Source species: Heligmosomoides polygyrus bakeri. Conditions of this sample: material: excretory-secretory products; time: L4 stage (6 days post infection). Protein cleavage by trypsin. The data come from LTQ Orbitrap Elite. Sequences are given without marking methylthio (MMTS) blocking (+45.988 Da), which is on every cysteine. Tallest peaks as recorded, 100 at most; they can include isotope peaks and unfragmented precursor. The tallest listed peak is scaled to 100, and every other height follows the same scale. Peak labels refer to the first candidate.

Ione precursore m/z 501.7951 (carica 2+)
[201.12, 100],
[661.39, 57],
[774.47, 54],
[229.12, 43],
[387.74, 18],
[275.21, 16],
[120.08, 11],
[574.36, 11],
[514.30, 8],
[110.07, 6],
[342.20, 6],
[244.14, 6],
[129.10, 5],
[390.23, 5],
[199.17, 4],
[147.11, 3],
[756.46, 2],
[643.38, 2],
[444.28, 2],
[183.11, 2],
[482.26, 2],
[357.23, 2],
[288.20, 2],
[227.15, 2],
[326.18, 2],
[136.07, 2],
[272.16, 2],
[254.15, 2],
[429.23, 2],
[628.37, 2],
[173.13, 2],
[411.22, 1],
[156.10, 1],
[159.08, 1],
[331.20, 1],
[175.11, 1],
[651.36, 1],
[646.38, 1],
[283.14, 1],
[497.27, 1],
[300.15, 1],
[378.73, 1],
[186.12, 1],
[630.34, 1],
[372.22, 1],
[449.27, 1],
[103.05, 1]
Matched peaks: 201.12 is a2, 661.39 is y6, 774.47 is y7, 229.12 is b2, 387.74 is y7++, 275.21 is y2, 574.36 is y5, 342.20 is b3, 129.10 is y1-H2O, 390.23 is y3, 147.11 is y1, 756.46 is y7-H2O, 643.38 is y6-H2O, 444.28 is y8++, 482.26 is b5-H2O, 272.16 is internal-ISA, 254.15 is internal-ISA-H2O, 429.23 is b4, 411.22 is b4-H2O, 159.08 is internal-SA, 331.20 is y6++, 300.15 is internal-ALD, 378.73 is y7-H2O++
Best candidate: DIISALDKK (confidence 99%)
Mods: none
Precursor mass error: -0.1 ppm
Bond coverage: 7 of 8
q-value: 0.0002
Protein's organism: Heligmosomoides polygyrus
Observed mass: 1001.576 Da